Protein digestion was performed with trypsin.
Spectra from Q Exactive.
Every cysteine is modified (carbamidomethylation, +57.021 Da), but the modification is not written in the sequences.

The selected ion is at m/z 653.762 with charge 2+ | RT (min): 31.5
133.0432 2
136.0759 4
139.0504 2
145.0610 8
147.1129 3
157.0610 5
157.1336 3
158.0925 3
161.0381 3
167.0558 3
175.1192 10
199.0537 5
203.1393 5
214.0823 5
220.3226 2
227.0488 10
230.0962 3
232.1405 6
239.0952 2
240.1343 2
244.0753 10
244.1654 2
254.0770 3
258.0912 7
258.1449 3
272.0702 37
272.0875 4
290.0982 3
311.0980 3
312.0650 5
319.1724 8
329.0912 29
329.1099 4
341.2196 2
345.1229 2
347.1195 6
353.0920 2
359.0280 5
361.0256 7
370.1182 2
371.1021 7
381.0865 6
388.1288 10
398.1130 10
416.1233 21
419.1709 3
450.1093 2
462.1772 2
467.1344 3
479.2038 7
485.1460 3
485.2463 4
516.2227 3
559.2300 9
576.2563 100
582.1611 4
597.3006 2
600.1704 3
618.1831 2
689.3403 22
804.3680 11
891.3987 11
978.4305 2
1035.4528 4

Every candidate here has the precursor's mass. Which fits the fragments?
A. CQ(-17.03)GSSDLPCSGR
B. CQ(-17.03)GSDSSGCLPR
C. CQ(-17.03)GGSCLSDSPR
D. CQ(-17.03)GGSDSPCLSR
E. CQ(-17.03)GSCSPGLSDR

Selected: A, CQ(-17.03)GSSDLPCSGR. Series b and y, matched ions: 14 for A, 9 for B, 5 for C, 5 for D and 7 for E.

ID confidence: very likely, 90%
Explained peaks:
133.0432 → a(1)
145.0610 → int. GS
158.0925 → y(1)-NH3
175.1192 → y(1)
230.0962 → int. PC-CO
232.1405 → y(2)
244.0753 → a(2)
258.0912 → int. PC
272.0702 → b(2)
272.0875 → int. SSD-H2O
290.0982 → int. SSD
312.0650 → b(3)-NH3
319.1724 → y(3)
329.0912 → b(3)
345.1229 → int. PCS
347.1195 → int. GSSD
388.1288 → a(4)
398.1130 → b(4)-H2O
416.1233 → b(4)
462.1772 → y(4)-NH3
479.2038 → y(4)
485.1460 → b(5)-H2O
559.2300 → y(5)-NH3
576.2563 → y(5)
600.1704 → b(6)-H2O
618.1831 → b(6)
689.3403 → y(6)
804.3680 → y(7)
891.3987 → y(8)
978.4305 → y(9)
1035.4528 → y(10)